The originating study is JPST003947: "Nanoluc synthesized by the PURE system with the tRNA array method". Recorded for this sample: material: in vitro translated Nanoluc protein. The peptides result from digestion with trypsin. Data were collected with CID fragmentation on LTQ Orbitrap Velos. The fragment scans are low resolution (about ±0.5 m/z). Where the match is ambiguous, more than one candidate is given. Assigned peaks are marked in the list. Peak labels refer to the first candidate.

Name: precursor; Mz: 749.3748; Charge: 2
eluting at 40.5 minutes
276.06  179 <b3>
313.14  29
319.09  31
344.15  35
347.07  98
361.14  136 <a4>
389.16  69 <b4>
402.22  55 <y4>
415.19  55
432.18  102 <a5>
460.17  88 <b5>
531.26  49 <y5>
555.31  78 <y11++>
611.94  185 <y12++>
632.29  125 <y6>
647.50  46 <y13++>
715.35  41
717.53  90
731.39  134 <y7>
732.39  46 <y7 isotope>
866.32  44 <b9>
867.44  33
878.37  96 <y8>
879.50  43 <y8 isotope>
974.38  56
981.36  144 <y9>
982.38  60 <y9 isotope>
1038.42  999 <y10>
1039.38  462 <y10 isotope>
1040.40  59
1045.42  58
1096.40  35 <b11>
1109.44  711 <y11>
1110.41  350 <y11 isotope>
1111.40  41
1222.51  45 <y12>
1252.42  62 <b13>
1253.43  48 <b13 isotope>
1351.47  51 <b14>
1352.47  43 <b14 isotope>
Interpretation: FGAIAGCM(+15.99)VTEGVVK - high, 99%
Mods: oxidation on M8
Calculated monoisotopic mass: 1496.7367 Da
Error: -1.1 ppm
Explained intensity: 88%
Cleavages seen: 12 of 14
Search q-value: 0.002